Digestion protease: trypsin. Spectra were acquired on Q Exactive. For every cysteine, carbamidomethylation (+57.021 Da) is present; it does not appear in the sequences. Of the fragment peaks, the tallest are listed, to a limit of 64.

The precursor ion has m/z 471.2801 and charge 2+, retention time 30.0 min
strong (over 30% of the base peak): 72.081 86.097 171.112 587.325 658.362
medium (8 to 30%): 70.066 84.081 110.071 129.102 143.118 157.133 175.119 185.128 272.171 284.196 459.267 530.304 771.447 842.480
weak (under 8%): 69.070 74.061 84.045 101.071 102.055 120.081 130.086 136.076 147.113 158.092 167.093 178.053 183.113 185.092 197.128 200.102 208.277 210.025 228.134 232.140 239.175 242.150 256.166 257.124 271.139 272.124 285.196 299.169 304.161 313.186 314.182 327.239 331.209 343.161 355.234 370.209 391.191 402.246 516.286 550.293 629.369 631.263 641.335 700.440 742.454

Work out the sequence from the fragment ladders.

Precursor: m/z 471.2801; charge: 2+; neutral mass: 940.546 Da.

Beginning at water plus a proton (19.018), read the y ions from the C-terminus:
y1 175.119: +156.101 = R
y2 232.140: +57.021 = G
y3 331.209: +99.069 = V
y4 402.246: +71.037 = A
y5 459.267: +57.021 = G
y6 530.304: +71.037 = A
y7 587.325: +57.021 = G
y8 658.362: +71.037 = A
y9 771.447: +113.085 = L/I
y10 842.480: +71.033 = A
Delta (MH+ - last y): 99.07 = V

b ladder from the N-terminus, baseline proton = 1.007:
b2 171.112: +170.105 = perhaps A + V, or G + L/I (order unknown)
b3 284.196: +113.084 = L/I
b4 355.234: +71.038 = A

VAIAGAGAVGR matches; calculated mass 940.545 Da. The ladders do not distinguish L from I.

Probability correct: 0.99
Peak assignments: 72.081 immonium V, 86.097 immonium L/I, 143.118 a2, 157.133 int AI-CO, 158.092 y1-NH3, 171.112 b2, 175.119 y1, 185.128 int AI, 200.102 int AGA, 228.134 int GAV, 232.140 y2, 242.150 int IAG, 256.166 int AIA, 257.124 int AGAG, 284.196 b3, 299.169 int AGAV, 313.186 int AIAG, 314.182 y3-NH3, 327.239 a4, 331.209 y3, 355.234 b4, 402.246 y4, 459.267 y5, 530.304 y6, 587.325 y7, 641.335 y8-NH3, 658.362 y8, 771.447 y9, 842.480 y10